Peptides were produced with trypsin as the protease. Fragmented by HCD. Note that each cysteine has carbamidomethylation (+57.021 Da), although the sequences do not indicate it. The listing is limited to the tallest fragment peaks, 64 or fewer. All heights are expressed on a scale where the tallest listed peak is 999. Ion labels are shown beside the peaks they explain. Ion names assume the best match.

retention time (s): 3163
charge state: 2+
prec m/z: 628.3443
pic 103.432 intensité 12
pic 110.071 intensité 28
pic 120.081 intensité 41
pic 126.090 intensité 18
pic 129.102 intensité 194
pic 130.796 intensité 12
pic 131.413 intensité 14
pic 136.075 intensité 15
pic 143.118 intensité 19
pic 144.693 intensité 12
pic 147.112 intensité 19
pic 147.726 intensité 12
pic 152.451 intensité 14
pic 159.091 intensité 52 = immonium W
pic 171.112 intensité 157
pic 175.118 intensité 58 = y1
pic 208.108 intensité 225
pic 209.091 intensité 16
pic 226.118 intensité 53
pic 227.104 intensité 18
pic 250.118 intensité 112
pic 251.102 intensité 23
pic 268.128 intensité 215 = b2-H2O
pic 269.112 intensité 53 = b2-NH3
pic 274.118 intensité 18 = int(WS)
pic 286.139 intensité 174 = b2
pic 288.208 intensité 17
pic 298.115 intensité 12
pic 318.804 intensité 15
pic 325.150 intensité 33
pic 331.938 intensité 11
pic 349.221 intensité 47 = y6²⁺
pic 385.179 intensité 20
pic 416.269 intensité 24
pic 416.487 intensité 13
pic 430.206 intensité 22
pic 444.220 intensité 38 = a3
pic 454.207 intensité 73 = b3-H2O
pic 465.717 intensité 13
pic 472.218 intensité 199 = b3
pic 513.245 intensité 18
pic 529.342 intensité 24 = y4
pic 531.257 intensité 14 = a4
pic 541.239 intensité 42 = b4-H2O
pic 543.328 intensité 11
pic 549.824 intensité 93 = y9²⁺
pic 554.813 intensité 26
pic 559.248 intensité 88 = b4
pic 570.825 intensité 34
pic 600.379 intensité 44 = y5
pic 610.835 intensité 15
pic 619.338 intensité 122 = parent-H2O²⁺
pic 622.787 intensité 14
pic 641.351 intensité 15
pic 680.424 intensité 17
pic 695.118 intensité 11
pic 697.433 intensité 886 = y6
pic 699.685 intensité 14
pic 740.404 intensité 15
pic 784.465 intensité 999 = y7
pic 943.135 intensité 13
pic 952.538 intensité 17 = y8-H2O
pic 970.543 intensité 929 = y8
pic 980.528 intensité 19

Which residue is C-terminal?
Arginine [R].

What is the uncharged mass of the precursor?
The m/z less the proton mass (1.00728), all multiplied by 2, is 1254.674 Da.

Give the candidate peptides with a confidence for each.
- (ac)-DKWSPALQIR - confident, 99%

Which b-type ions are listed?
b2, b3 and b4.